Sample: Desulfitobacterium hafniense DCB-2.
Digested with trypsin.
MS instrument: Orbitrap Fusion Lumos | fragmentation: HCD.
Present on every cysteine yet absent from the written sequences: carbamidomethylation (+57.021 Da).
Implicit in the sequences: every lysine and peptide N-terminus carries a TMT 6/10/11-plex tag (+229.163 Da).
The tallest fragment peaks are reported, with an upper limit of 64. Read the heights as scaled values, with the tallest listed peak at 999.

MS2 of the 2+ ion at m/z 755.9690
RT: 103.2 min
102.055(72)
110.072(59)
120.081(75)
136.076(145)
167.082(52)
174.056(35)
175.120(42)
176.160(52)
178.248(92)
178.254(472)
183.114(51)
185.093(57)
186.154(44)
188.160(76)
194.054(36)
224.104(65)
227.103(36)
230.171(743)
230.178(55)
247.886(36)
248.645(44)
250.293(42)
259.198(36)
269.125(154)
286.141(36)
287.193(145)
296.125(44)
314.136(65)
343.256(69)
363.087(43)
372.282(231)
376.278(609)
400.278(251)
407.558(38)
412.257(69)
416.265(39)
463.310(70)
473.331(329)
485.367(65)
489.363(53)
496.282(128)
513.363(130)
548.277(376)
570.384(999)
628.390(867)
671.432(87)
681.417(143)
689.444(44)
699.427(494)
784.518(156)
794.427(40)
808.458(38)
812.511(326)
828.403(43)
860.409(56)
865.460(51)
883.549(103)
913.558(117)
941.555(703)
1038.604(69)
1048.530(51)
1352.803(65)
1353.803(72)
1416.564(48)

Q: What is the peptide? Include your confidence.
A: GLLDALEPPK
Est. probability: 99%

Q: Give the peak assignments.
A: 102.06 imm E; 227.10 int. EP; 230.17 whole tag; 259.20 a(1); 287.19 b(1); 372.28 a(2); 376.28 y(1); 400.28 b(2); 473.33 y(2); 485.37 a(3); 513.36 b(3); 570.38 y(3); 628.39 b(4); 671.43 a(5); 681.42 b(5)-H2O; 699.43 b(5); 784.52 a(6); 812.51 b(6); 883.55 y(6); 913.56 a(7); 941.56 b(7); 1038.60 b(8)

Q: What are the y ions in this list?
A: y1, y2, y3 and y6.